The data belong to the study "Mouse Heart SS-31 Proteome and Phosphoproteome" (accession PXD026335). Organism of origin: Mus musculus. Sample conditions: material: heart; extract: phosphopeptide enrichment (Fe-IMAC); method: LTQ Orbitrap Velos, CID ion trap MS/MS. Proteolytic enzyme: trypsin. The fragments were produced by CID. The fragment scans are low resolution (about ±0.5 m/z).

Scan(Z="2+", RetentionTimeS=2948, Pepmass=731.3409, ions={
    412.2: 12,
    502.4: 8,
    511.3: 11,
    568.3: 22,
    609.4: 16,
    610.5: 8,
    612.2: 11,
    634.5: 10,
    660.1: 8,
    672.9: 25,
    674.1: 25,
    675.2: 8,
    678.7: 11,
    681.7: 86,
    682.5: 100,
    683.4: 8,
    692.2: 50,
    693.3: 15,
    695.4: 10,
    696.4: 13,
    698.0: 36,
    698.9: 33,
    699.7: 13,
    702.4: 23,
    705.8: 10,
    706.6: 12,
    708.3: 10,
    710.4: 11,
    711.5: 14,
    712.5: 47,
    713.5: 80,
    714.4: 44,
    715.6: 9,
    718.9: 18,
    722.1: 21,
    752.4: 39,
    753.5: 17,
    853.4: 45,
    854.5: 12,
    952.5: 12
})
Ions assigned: 412.2 b4-H3PO4 | 511.3 b5-H3PO4 | 568.3 y5 | 609.4 b5 | 610.5 b5 iso1 | 612.2 b6-H3PO4 | 682.5 precursor-H3PO4++ | 692.2 b6-H2O | 693.3 b6-H2O iso1 | 710.4 b6 | 752.4 y7 | 753.5 y7 iso1 | 853.4 y8 | 854.5 y8 iso1 | 952.5 y9
Candidates:
* NDS(ph)IVTPSPPQAR | 90%
Monoisotopic mass: 1460.6661 Da
Precursor error: +0.8 ppm
Intensity explained: 40%
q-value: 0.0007
Protein match: Mitochondrial fission factor (Mff, Q6PCP5)
Measured neutral mass: 1460.667 Da